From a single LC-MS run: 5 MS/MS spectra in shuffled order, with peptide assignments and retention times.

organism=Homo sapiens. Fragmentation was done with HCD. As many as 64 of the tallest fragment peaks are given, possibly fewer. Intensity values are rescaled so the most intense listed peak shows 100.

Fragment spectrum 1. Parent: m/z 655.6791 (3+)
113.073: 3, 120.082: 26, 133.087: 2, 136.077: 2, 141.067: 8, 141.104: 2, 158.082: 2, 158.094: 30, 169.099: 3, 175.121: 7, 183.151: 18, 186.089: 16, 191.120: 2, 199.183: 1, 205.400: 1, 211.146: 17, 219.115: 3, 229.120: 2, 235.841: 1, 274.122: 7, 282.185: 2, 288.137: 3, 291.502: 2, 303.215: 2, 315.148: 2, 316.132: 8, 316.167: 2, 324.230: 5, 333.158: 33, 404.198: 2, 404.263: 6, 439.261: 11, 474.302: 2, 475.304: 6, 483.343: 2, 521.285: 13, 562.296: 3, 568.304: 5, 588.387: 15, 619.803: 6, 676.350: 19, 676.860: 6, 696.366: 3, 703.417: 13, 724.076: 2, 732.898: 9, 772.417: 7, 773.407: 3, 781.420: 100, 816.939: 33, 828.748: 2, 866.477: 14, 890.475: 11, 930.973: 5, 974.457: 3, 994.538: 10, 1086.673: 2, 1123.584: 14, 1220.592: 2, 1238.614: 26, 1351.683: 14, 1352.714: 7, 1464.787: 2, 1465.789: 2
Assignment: NAFAPLLDEQYDLATKR
Posterior probability: 99%
Not ruled out: n/a
Fragment assignments:
175.12: y1
303.22: y2
404.26: y3
475.30: y4
588.39: y5
703.42: y6
866.48: y7
994.54: y8
1123.58: y9
562.30: y9²⁺
1238.61: y10
619.80: y10²⁺
1351.68: y11
676.35: y11²⁺
1464.79: y12
732.90: y12²⁺
781.42: y13²⁺
816.94: y14²⁺
890.48: y15²⁺
186.09: b2
333.16: b3
404.20: b4
1220.59: y10-H2O
772.42: y13-H2O²⁺
315.15: b3-H2O
316.13: b3-NH3
158.09: a2
141.10: int AP-CO
169.10: int AP
183.15: int PL-CO
191.12: int AF-CO
211.15: int PL
219.12: int AF
229.12: int LD
282.19: int APL
316.17: int FAP
324.23: int PLL
439.26: int PLLD
568.30: int PLLDE
696.37: int PLLDEQ
120.08: imm(F)
136.08: imm(Y)
1465.79: y12 M+1
RT (min): 46.3

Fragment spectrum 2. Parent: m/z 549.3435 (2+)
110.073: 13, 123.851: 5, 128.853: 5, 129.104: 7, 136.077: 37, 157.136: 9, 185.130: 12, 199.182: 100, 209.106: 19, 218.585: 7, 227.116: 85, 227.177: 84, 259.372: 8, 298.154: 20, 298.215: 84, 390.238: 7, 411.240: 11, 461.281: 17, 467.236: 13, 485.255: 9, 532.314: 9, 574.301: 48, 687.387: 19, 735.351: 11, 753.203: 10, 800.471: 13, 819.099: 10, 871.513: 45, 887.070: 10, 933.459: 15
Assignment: LLALIYLAHA
Posterior probability: 99%
Not ruled out: n/a
Fragment assignments:
227.12: y2
298.15: y3
411.24: y4
574.30: y5
687.39: y6
800.47: y7
871.51: y8
227.18: b2
298.22: b3
209.11: y2-H2O
199.18: a2
157.14: int LA-CO
185.13: int LA
461.28: int ALIY
485.26: int YLAH
110.07: imm(H)
136.08: imm(Y)
RT (min): 53.2

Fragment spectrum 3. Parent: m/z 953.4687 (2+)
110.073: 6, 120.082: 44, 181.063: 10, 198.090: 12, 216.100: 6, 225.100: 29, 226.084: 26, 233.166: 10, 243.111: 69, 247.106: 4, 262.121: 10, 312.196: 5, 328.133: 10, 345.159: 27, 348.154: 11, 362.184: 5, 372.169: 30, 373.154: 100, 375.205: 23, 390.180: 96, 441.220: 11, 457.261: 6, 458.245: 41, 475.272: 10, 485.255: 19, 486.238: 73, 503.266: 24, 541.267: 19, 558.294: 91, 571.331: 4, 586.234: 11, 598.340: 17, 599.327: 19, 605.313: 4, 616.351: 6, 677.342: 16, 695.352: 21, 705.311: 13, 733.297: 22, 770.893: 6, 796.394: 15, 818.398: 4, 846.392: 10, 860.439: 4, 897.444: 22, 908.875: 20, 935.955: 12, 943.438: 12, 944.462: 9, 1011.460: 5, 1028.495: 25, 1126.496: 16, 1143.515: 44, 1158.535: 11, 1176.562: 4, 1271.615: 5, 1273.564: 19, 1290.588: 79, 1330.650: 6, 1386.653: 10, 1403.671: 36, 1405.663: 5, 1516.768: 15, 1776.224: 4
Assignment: QNFLLFDMTTHPLTNN
Posterior probability: 99%
Not ruled out: n/a
Fragment assignments:
247.11: y2
348.15: y3
558.29: y5
695.35: y6
796.39: y7
897.44: y8
1028.50: y9
1143.52: y10
1290.59: y11
1403.67: y12
1516.77: y13
243.11: b2
390.18: b3
503.27: b4
616.35: b5
541.27: y5-NH3
677.34: y6-H2O
1011.46: y9-NH3
1126.50: y10-NH3
1273.56: y11-NH3
1386.65: y12-NH3
225.10: b2-H2O
226.08: b2-NH3
372.17: b3-H2O
373.15: b3-NH3
485.26: b4-H2O
486.24: b4-NH3
598.34: b5-H2O
599.33: b5-NH3
860.44: b7-H2O
1330.65: b11-H2O
770.89: b13-H2O²⁺
362.18: a3
475.27: a4
944.46: p-H2O²⁺
198.09: int TN-H2O
216.10: int TN
262.12: int NF
312.20: int PLT
375.21: int NFL
110.07: imm(H)
120.08: imm(F)
RT (min): 53.2

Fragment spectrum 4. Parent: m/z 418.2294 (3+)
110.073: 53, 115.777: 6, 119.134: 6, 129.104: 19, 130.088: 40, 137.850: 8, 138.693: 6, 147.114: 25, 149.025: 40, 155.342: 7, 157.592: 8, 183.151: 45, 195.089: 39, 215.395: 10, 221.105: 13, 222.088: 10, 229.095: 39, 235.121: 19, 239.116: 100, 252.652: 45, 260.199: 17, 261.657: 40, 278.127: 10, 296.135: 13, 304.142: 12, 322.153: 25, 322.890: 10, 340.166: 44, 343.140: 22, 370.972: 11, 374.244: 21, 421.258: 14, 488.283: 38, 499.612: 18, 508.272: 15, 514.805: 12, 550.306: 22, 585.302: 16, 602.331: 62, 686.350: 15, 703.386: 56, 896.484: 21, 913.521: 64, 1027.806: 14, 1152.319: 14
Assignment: TTHPLTNNNIK
Posterior probability: 98%
Not ruled out: n/a
Fragment assignments:
147.11: y1
260.20: y2
374.24: y3
488.28: y4
602.33: y5
703.39: y6
913.52: y8
340.17: b3
550.31: b5
129.10: y1-H2O
130.09: y1-NH3
585.30: y5-NH3
686.35: y6-NH3
896.48: y8-NH3
322.15: b3-H2O
221.11: int TH-H2O
229.10: int NN
235.12: int HP
239.12: int TH
343.14: int NNN
110.07: imm(H)
RT (min): 24.3

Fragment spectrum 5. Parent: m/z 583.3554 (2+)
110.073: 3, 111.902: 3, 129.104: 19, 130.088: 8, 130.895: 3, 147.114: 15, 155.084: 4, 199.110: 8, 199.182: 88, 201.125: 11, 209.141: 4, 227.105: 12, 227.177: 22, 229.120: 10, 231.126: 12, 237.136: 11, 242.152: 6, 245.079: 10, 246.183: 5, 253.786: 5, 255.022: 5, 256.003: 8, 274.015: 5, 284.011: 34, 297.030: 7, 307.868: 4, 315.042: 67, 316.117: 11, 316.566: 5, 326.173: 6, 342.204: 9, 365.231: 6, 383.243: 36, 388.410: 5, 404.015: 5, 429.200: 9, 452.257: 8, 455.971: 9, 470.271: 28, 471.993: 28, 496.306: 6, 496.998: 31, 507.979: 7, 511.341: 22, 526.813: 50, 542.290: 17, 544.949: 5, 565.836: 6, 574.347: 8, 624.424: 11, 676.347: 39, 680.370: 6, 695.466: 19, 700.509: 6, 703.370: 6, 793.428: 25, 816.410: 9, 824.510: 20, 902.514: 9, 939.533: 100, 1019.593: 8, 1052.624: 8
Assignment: LLDEALKHVK
Posterior probability: 99%
Not ruled out: n/a
Fragment assignments:
147.11: y1
246.18: y2
383.24: y3
511.34: y4
624.42: y5
695.47: y6
824.51: y7
939.53: y8
470.27: y8²⁺
1052.62: y9
526.81: y9²⁺
227.18: b2
342.20: b3
542.29: b5
1019.59: b9
129.10: y1-H2O
130.09: y1-NH3
365.23: y3-H2O
902.51: b8-H2O
452.26: b8-NH3²⁺
199.18: a2
574.35: p-H2O²⁺
201.13: int LD-CO
209.14: int HV-CO
229.12: int LD
237.14: int HV
245.08: int DE
316.12: int DEA
429.20: int LDEA
110.07: imm(H)
RT (min): 45.2